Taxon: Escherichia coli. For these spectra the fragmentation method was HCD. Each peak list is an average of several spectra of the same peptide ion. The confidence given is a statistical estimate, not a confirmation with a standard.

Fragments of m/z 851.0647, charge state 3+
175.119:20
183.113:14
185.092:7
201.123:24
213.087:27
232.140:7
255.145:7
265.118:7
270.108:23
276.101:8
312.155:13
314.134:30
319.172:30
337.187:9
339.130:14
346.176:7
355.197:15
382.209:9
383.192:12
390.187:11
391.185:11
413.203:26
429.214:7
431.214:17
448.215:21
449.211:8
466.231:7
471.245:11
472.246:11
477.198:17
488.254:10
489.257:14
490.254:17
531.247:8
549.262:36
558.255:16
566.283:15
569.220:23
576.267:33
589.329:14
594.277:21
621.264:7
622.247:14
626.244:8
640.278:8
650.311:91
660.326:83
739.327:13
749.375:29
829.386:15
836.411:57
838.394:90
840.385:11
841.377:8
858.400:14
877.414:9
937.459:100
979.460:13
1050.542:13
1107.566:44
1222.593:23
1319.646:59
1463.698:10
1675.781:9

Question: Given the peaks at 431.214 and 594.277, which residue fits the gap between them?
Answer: Gap 163.063: tyrosine (Y), residue mass 163.063.

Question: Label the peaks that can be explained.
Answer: 175.119 y1, 232.140 y2, 319.172 y3, 448.215 y4, 549.262 y5, 650.311 y6, 749.375 y7, 836.411 y8, 937.459 y9, 1050.542 y10, 1107.566 y11, 1222.593 y12, 1319.646 y13, 660.326 y13²⁺, 1463.698 y15, 1675.781 y17, 838.394 y17²⁺, 979.460 y20²⁺, 201.123 b2, 431.214 b4, 594.277 b5, 829.386 y17-H2O²⁺, 183.113 b2-H2O, 312.155 b3-H2O, 413.203 b4-H2O, 576.267 b5-H2O, 858.400 b8-H2O, 566.283 a5, 185.092 internal SP, 213.087 internal PN(deam), 265.118 internal TY, 270.108 internal PN(deam)G, 383.192 internal PN(deam)GI, 569.220 internal PN(deam)GSPN(deam), 449.211 y4 M+1

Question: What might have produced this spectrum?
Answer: VTETYPANPN(deam)GSPN(deam)GITSVTTESGR
Assignment confidence: 98%
Close rivals: none

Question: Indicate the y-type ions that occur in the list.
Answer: y1, y2, y3, y4, y5, y6, y7, y8, y9, y10, y11, y12, y13, y15, y17 and y20.

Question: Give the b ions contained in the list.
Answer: b2, b4 and b5.

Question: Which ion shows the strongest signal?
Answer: Peak m/z 937.459 -> y9: the last 9 residues (TSVTTESGR), charge 1+.